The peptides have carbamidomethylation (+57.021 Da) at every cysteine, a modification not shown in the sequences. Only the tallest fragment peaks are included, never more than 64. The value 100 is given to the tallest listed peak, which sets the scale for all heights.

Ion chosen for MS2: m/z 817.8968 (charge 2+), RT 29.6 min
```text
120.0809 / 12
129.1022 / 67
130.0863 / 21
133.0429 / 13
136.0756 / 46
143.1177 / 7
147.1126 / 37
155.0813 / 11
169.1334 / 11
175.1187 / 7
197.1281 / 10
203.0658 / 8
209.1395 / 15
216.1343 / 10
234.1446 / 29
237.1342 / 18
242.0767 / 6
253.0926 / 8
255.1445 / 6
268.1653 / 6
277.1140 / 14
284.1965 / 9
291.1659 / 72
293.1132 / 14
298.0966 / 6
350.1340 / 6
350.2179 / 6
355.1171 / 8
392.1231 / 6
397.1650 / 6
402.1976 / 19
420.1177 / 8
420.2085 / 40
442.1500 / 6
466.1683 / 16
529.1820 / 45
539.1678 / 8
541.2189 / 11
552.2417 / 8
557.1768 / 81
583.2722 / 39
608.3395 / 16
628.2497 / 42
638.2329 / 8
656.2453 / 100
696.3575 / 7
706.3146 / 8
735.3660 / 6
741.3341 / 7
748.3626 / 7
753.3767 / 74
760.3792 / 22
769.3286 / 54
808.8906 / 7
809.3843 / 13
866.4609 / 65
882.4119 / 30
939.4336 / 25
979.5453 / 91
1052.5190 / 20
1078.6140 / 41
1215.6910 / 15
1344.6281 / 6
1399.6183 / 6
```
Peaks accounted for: b(6) (656.25) | y(9) (979.55) | b(5) (557.18) | y(7) (753.38) | y(3) (291.17) | y(1)-H2O (129.10) | y(8) (866.46) | b(7) (769.33) | Imm-Y (136.08) | a(5) (529.18) | a(6) (628.25) | y(10) (1078.61) | y(4) (420.21) | y(5) (583.27) | y(1) (147.11) | b(8) (882.41) | y(2) (234.14) | b(9) (939.43) | y(14)++ (760.38) | y(1)-NH3 (130.09) | b(10) (1052.52) | y(4)-H2O (402.20) | internal-HV (237.13) | y(11)++ (608.34) | internal-HV-CO (209.14) | internal-YE (293.11) | Imm-C(cam) (133.04) | parent-NH3++ (809.38) | y(2)-H2O (216.13) | internal-IIG (284.20) | b(4) (420.12) | b(6)-H2O (638.23) | internal-GCH (355.12) | b(2) (203.07) | b(5)-H2O (539.17) | a(7) (741.33) | parent-H2O++ (808.89) | y(6) (696.36) | internal-SGCH (442.15) | internal-HVI (350.22) | y(7)-H2O (735.37) | internal-CH (298.10) | b(3)-H2O (242.08) | b(12) (1344.63) | a(4) (392.12) | internal-CHV (397.17) | internal-YEG (350.13)
Peptide call: DSGCHVIIGLYEGSK [99%]
PTMs: only the fixed ones; Theoretical neutral mass: 1633.7770 Da; Backbone bonds with an ion: 13 of 14; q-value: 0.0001; From protein: Ketol-acid reductoisomerase (NADP(+)) (ilvC, C7GFH3); Residues the ladder does not order: G3-C4

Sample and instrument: In terms of species, the sample is from Roseburia intestinalis L1-82. Recorded for this sample: strain: L1-82; genome: PRJNA30005; medium: YCFA with 0.5% glucose; time: mid-exponential phase. The protease here was trypsin. Note that the data were acquired on Q Exactive with HCD fragmentation.